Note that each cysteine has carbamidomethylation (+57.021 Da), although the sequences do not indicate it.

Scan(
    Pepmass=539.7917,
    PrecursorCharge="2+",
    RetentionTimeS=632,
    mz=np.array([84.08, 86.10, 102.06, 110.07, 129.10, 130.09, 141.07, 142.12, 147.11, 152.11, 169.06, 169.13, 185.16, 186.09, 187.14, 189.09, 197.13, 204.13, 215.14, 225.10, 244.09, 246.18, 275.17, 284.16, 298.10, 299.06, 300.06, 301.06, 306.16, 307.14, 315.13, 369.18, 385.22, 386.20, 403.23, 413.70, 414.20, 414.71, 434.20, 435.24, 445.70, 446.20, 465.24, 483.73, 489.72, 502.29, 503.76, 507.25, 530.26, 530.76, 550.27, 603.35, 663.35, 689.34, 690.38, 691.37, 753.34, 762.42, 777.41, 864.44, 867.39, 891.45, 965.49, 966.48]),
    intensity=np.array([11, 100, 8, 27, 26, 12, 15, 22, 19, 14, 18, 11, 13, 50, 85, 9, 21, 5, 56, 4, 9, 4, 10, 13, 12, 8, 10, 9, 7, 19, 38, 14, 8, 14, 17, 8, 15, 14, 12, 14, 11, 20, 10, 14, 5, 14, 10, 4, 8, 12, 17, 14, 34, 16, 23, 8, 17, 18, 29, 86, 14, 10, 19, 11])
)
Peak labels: 147.11 [y1] | 275.17 [y2] | 403.23 [y3] | 502.29 [y4] | 603.35 [y5] | 690.38 [y6] | 777.41 [y7] | 864.44 [y8] | 965.49 [y9] | 215.14 [b2] | 129.10 [y1-H2O] | 130.09 [y1-NH3] | 385.22 [y3-H2O] | 386.20 [y3-NH3] | 197.13 [b2-H2O] | 284.16 [b3-H2O] | 187.14 [a2] | 189.09 [internal TS] | 84.08 [imm. K-NH3] | 86.10 [imm. L/I]
Best hit: LTSSSTVQQK
How sure: 0.99
Chemical formula: C44H79N13O18
Intensity explained: 49%
Bond coverage: 9 of 9
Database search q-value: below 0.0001
Protein match: Phosphatidate cytidylyltransferase, mitochondrial (A0A7M7H3M4)
Location: 150-159
Organism: Nasonia vitripennis
Order not fixed by the main ion series: none
Probably mixed in: ANEVIDKCK, 2+, precursor 538.77. Ions: 186.09 [b2] | 307.14 [y2] | 315.13 [b3] | 414.20 [b4] | 435.24 [y3] | 550.27 [y4] | 663.35 [y5] | 762.42 [y6]

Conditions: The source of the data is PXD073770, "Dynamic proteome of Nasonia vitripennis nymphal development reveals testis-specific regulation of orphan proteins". Source organism: Nasonia vitripennis. Protein cleavage by trypsin. MS used: Q Exactive HF.